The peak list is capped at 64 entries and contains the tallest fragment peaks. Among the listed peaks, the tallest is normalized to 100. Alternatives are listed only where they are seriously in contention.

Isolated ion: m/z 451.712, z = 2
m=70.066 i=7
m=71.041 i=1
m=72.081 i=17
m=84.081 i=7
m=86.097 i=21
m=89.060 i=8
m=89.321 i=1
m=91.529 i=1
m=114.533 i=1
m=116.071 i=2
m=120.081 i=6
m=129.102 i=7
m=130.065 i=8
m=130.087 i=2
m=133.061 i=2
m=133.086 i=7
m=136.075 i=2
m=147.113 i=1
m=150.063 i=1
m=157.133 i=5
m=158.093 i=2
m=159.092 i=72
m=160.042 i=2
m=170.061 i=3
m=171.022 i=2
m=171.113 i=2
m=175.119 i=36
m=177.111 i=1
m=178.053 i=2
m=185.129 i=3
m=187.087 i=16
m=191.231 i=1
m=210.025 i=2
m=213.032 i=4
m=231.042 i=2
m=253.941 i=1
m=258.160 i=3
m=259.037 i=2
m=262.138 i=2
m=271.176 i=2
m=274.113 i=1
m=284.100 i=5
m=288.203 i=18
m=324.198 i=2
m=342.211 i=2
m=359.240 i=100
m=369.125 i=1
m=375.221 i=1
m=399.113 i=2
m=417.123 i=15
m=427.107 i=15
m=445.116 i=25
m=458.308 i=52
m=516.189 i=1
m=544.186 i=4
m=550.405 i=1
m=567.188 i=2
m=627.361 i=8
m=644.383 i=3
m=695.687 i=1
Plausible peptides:
- C(+39.99)DWVAIR, probability 0.75
- anything else, probability 0.25
Precursor neutral mass: 901.409 Da
Ions assigned: 175.119 is y1+, 288.203 is y2+, 359.240 is y3+, 458.308 is y4+, 644.383 is y5+, 259.037 is b2+, 445.116 is b3+, 544.186 is b4+, 158.093 is y1-NH3+, 271.176 is y2-NH3+, 342.211 is y3-NH3+, 627.361 is y5-NH3+, 427.107 is b3-H2O+, 231.042 is a2+, 417.123 is a3+, 516.189 is a4+, 157.133 is internal AI-CO, 171.113 is internal VA, 185.129 is internal AI, 72.081 is Imm-V, 86.097 is Imm-L/I, 159.092 is Imm-W

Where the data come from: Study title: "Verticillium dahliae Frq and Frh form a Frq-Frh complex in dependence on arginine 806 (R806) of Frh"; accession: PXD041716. Species sampled: Verticillium dahliae JR2. Conditions of this sample: strain: JR2; material: mycelium; medium: simulated xylem medium; time: 2 days; extract: GFP pull-down eluate. Digestion protease: trypsin. Mass spectrometer: Q Exactive HF. Peaks come from MaxQuant's processed lists, in which most multiply charged fragments are given as 1+.